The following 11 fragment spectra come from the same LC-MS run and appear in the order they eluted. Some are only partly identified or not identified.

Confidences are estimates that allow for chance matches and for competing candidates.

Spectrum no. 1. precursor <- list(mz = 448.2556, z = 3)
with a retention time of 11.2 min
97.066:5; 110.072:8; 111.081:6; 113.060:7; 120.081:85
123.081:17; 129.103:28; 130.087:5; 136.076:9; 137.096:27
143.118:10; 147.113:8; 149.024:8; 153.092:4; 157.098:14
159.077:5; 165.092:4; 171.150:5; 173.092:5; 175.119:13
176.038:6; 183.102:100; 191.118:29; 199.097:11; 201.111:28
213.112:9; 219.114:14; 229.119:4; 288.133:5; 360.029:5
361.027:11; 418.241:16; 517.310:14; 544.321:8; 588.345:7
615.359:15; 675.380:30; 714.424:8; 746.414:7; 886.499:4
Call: VGVEATAVASGPRK isolated at M+1
Match probability: 90%
Fragment annotation:
mz,ion
129.103,a2
615.359,y6
157.098,b2
147.113,y1
544.321,y5
714.424,y7
130.087,y1-NH3

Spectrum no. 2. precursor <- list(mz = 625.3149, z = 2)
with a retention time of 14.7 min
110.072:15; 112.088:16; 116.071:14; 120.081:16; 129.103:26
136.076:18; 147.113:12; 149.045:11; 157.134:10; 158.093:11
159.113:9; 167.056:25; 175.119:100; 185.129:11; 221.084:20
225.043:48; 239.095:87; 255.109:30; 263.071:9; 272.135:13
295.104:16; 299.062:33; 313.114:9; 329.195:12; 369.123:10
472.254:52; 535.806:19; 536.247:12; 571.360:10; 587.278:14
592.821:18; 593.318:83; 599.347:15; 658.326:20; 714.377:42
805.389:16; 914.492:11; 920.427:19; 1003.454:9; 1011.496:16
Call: DRLTIN(+0.98)M(+15.99)VDR
Match probability: 65%
Other candidates: none of these (35%)
Fragment annotation:
mz,ion
175.119,y1
472.254,y4-CH4SO
714.377,b6
255.109,b2-NH3
112.088,Imm-R-NH3
599.347,b5
587.278,y5-CH4SO
272.135,b2
536.247,y4
158.093,y1-NH3
914.492,y8-CH4SO

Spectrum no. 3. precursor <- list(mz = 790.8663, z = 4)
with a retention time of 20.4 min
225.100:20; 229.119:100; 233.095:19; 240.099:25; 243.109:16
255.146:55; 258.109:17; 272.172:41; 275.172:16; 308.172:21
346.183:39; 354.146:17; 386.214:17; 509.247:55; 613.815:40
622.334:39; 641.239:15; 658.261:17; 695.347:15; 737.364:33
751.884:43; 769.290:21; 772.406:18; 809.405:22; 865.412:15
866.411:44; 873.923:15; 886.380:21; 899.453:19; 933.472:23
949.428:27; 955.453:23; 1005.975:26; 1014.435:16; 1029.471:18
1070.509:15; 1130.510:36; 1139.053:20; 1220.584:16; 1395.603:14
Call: unknown

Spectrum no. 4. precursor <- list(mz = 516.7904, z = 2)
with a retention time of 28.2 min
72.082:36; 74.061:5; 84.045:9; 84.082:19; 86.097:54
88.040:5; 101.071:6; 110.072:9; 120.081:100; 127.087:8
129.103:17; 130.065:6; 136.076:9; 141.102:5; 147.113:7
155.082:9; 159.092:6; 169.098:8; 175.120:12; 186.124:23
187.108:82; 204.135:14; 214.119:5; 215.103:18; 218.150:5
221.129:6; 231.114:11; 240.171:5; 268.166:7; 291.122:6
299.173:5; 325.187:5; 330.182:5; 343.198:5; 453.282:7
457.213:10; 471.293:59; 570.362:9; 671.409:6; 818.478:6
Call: N(+0.98)VFTVPGIGK
Match probability: 98%
Fragment annotation:
mz,ion
120.081,Imm-F
187.108,a2
471.293,y5
86.097,Imm-L/I
72.082,Imm-V
186.124,y2-H2O
84.082,Imm-K-NH3
215.103,b2
129.103,y1-H2O
204.135,y2
155.082,int PG
570.362,y6
127.087,int PG-CO
147.113,y1
268.166,int PGI
818.478,y8
671.409,y7
325.187,int PGIG
88.040,a1
74.061,Imm-T

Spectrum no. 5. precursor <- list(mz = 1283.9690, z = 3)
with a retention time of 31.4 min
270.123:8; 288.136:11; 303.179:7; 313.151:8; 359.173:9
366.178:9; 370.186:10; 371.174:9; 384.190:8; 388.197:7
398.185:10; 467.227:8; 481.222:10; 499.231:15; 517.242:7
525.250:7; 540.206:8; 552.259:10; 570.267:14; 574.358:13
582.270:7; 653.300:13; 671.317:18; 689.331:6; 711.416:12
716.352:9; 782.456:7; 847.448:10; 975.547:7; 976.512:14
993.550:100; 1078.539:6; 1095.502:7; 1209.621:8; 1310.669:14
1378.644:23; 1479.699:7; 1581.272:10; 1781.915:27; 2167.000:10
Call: AGTWTATPWSGAGLAVHTGEDPFNITTDPNAHGKEIK isolated at M+2
Match probability: 45%
Other candidates: AGTWTATPWSGAGIAVHTGEDPFNITTDPNAHGKEIK isolated at M+2 (45%)
Fragment annotation for the leading candidate:
mz,ion
993.550,y9
1781.915,y16
671.317,b7-H2O
499.231,b5-H2O
976.512,y9-NH3
570.267,b6-H2O
1310.669,y12
574.358,y5
711.416,y6
288.136,int TW
398.185,b4-H2O
359.173,int WTA
371.174,int PWS
270.123,int TW-H2O
1209.621,y11
975.547,y9-H2O
517.242,b5
782.456,y7
689.331,b7

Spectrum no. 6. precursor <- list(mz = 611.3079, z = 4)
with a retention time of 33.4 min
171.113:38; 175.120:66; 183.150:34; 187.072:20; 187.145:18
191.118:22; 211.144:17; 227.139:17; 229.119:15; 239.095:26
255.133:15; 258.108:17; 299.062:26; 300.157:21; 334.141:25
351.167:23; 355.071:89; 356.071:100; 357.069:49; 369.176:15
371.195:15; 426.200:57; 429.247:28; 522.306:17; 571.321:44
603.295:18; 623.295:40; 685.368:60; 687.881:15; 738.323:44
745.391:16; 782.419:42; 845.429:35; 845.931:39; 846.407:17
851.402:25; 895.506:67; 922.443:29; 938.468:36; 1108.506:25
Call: IGED(-18.01)GLWAEDRWHPLYYAIR
Match probability: 80%
Other candidates: IGE(-18.01)DGLWAEDRWHPLYYAIR (5%); none of these (15%)
Fragment annotation for the leading candidate:
mz,ion
895.506,y7
175.120,y1
685.368,y5
845.931,y13++ iso1
171.113,b2
938.468,y14++
845.429,y13++
300.157,b3
522.306,y4
745.391,y11++
687.881,y10++

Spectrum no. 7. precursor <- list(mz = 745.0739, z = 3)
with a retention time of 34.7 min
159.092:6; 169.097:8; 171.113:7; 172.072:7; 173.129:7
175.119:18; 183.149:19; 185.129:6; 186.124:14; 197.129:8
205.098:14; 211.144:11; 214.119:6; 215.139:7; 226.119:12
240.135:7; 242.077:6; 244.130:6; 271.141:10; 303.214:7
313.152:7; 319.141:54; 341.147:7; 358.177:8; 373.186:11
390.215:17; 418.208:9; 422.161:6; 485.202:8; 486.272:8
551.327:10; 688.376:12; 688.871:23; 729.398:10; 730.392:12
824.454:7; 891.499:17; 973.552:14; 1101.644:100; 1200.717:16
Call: FGNVLGSN(+0.98)GSVVPLFAEQIRK
Match probability: 85%
Other candidates: none of these (15%)
Fragment annotation:
mz,ion
1101.644,y9
319.141,b3
183.149,int PL-CO
891.499,y7
390.215,a4
1200.717,y10
186.124,int NV-CO
205.098,b2
226.119,int GSV-H2O
211.144,int PL
551.327,y9++
271.141,int GNV
418.208,b4
197.129,int VP
303.214,y2
171.113,int LG
172.072,int GN
214.119,int NV
244.130,int GSV

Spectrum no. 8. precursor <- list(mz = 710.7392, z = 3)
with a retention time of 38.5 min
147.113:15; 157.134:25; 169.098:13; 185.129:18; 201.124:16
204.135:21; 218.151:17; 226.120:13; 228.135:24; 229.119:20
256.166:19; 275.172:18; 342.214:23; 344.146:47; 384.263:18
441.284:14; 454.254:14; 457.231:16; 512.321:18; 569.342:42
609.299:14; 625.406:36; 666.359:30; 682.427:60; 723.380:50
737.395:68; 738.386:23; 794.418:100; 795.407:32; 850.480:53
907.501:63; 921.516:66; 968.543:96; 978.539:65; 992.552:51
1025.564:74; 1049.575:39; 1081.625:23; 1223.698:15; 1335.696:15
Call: unknown

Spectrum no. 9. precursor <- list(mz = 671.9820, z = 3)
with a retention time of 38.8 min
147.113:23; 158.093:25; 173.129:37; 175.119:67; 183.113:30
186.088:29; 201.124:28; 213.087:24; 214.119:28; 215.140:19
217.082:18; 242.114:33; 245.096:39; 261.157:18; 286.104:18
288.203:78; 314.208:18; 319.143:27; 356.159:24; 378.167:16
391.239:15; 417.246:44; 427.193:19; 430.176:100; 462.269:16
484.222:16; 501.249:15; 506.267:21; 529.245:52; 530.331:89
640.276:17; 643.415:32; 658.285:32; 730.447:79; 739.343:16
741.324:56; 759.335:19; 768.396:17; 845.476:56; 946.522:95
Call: (+27.99)-NVNAGFNAATEEYVDMIK
Match probability: 40%
Other candidates: none of these (60%)
Fragment annotation:
mz,ion
242.114,b2
214.119,a2
356.159,b3
147.113,y1
506.267,y4
427.193,b4
768.396,y6
484.222,b5
391.239,y3

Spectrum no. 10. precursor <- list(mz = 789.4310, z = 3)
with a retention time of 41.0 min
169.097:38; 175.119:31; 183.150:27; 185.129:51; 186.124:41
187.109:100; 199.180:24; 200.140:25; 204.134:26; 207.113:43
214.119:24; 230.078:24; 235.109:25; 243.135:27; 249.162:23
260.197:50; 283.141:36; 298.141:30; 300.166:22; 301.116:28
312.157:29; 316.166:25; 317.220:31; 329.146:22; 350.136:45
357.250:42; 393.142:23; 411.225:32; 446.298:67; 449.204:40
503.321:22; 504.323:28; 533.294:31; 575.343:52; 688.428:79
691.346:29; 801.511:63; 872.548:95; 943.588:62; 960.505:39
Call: VSFDVNK(+57.02)LYDNAAAIIESVIK
Match probability: 60%
Other candidates: VSFDVNKLYD(+57.02)NAAAIIESVIK (5%); none of these (35%)
Fragment annotation for the leading candidate:
mz,ion
187.109,b2
872.548,y8
688.428,y6
446.298,y4
801.511,y7
943.588,y9
575.343,y5
185.129,int AI
260.197,y2
350.136,int SFD
207.113,int SF-CO
186.124,int VN-CO
449.204,b4
169.097,b2-H2O
301.116,int DNA
243.135,int IE
235.109,int SF
316.166,b3-H2O
214.119,int VN
230.078,int DN
393.142,int YDN
300.166,int NK(+57.02)
329.146,int DVN

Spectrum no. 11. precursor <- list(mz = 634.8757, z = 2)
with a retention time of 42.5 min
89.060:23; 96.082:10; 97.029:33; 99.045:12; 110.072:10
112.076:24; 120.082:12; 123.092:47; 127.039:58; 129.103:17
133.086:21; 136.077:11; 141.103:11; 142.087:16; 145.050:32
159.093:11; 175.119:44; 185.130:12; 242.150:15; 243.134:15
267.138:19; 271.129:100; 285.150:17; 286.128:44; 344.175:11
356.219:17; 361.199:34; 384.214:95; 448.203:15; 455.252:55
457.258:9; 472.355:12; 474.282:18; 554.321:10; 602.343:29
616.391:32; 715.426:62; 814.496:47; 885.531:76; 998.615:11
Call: (+27.99)-ELLAVLQLWR
Match probability: 90%
Fragment annotation:
mz,ion
271.129,b2
384.214,b3
885.531,y7
715.426,y5
455.252,b4
814.496,y6
175.119,y1
361.199,y2
602.343,y4
474.282,y3
356.219,a3
242.150,int LQ
243.134,a2
185.130,int LA
998.615,y8
344.175,y2-NH3
159.093,Imm-W
554.321,b5
457.258,y3-NH3

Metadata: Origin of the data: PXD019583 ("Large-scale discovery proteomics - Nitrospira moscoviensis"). organism=Nitrospira moscoviensis. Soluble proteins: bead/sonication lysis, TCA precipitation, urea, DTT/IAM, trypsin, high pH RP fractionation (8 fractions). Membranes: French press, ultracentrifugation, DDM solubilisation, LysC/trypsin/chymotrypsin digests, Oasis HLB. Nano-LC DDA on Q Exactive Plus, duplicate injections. Sample conditions: strain: M-1; genome: NZ_CP011801.1; material: cells; medium: NOB mineral salts medium with nitrite; setting: membrane bioreactor, steady state; extract: membrane protein fraction (DDM solubilised). Enzyme used for proteolysis: trypsin.